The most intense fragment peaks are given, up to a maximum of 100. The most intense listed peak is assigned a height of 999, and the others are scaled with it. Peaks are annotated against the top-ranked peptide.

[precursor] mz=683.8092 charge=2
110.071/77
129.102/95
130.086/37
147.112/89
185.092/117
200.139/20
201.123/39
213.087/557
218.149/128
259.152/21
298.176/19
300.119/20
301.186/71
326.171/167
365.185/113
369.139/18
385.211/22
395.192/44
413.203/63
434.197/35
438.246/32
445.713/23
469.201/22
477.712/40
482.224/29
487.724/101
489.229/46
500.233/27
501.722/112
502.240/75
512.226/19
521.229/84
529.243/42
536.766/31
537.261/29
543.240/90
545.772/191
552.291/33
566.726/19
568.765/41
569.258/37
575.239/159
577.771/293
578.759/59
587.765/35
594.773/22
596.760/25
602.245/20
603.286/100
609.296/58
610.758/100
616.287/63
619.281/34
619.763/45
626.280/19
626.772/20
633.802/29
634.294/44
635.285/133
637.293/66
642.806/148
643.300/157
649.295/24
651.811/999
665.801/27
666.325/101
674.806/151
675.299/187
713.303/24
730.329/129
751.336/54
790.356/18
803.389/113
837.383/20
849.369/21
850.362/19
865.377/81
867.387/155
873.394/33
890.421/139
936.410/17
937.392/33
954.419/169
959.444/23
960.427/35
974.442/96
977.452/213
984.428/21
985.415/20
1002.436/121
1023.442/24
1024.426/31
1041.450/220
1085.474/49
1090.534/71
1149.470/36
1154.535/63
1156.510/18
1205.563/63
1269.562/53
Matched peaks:
147.112  y1 +K
218.149  y2 +A
365.185  y3 +M[Oxidation]
502.240  y4 +H
616.287  y5 +N
730.329  y6 +N
867.387  y7 +H
434.197  y7^2
954.419  y8 +S
477.712  y8^2
1041.450  y9 +S
521.229  y9^2
1154.535  y10 +L
577.771  y10^2
1269.562  y11 +D
635.285  y11^2
213.087  b2 +PD
326.171  b3 +L
413.203  b4 +S
500.233  b5 +S
637.293  b6 +H
751.336  b7 +N
865.377  b8 +N
1002.436  b9 +H
501.722  b9^2
1149.470  b10 +M[Oxidation]
575.239  b10^2
610.758  b11^2 +A
129.102  y1-H2O
130.086  y1-NH3
200.139  y2-H2O
201.123  y2-NH3
301.186  y3-CH4SO
438.246  y4-CH4SO
552.291  y5-CH4SO
713.303  y6-NH3
803.389  y7-CH4SO
850.362  y7-NH3
890.421  y8-CH4SO
936.410  y8-H2O
937.392  y8-NH3
445.713  y8-CH4SO^2
469.201  y8-NH3^2
977.452  y9-CH4SO
1023.442  y9-H2O
1024.426  y9-NH3
489.229  y9-CH4SO^2
512.226  y9-H2O^2
1090.534  y10-CH4SO
545.772  y10-CH4SO^2
568.765  y10-H2O^2
569.258  y10-NH3^2
1205.563  y11-CH4SO
603.286  y11-CH4SO^2
626.280  y11-H2O^2
626.772  y11-NH3^2
395.192  b4-H2O
482.224  b5-H2O
619.281  b6-H2O
984.428  b9-H2O
985.415  b9-NH3
1085.474  b10-CH4SO
566.726  b10-NH3^2
1156.510  b11-CH4SO
602.245  b11-NH3^2
185.092  a2
298.176  a3
609.296  a6
837.383  a8
974.442  a9
651.811  precursor-CH4SO^2
674.806  precursor-H2O^2
675.299  precursor-NH3^2
110.071  imm. H
Leading candidate: PDLSSHNNHM[Oxidation]AK
Posterior probability: 99%
Modifications: oxidation on M10 | Molecular formula: C55H87N19O20S | Calculated monoisotopic mass: 1365.6095 Da | Precursor mass error: -4.2 ppm | Matched intensity: 85% | Cleavages seen: 11 of 11 | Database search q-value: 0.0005 | Protein: Creatine kinase B-type (Ckb, Q04447) | Position in protein: 21-32 | Protein's organism: Mus musculus | Observed mass: 1365.604 Da | Termini: one end was not made by the enzyme | Order not fixed by the main ion series: none

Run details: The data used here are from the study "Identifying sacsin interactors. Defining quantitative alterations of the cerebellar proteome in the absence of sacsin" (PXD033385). Organisms in this study: Homo sapiens and Mus musculus. Sample details: strain: C57BL/6; material: cerebellum; genotype: Sacs knockout; extract: whole tissue lysate (8 M urea); method: Orbitrap Exploris 480. Proteins were digested with trypsin. Fragment ions were generated by HCD.